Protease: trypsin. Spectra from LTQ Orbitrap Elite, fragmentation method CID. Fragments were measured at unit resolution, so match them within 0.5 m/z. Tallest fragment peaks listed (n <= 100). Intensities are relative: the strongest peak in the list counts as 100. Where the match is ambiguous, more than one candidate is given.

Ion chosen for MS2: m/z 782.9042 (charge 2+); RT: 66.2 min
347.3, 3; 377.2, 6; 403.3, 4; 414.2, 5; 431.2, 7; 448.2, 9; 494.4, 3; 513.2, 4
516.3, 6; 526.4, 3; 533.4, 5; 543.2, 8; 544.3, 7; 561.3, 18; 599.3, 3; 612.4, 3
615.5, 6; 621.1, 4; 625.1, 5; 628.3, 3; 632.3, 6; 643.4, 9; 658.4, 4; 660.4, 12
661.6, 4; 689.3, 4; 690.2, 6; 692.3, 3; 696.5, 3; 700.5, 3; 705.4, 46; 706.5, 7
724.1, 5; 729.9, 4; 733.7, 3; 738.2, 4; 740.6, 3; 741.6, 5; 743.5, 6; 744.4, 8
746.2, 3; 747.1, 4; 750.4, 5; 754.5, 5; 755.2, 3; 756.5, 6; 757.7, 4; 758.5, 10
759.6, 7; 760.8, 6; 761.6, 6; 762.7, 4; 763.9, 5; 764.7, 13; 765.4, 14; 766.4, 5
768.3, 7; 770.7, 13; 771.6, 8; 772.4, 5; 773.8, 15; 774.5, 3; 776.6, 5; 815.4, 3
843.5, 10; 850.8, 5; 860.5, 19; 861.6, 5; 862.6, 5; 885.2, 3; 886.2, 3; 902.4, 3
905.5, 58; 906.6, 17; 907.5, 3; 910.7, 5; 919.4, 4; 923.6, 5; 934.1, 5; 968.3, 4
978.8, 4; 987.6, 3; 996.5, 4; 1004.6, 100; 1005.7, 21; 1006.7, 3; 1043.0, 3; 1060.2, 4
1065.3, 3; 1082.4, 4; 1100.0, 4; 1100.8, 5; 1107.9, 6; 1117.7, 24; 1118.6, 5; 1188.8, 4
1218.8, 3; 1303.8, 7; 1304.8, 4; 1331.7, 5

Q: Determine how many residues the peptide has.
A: 14 residues in total.

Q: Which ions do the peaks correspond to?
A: {"y3+ +LSK": 347.3, "y4+ +F": 494.4, "y6+ +PN": 705.4, "y7+ +A": 776.6, "y8+ +E": 905.5, "y9+ +V": 1004.6, "y10+ +I": 1117.7, "y11+ +A": 1188.8, "b3+ +FND": 377.2, "b4+ +A": 448.2, "b5+ +I": 561.3, "b6+ +V": 660.4, "b8+ +EA": 860.5, "b12+": 1331.7, "y7-H2O+": 758.5, "b4-NH3+": 431.2, "b5-H2O+": 543.2, "b6-NH3+": 643.4, "b8-NH3+": 843.5, "a5+": 533.4, "parent-H2O++": 773.8, "y6+ 13C": 706.5, "b8+ 13C": 861.6, "y8+ 13C": 906.6, "y9+ 13C": 1005.7, "y10+ 13C": 1118.6}

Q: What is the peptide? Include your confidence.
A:
#1 FNDAIVEAPNFLSK [very strong]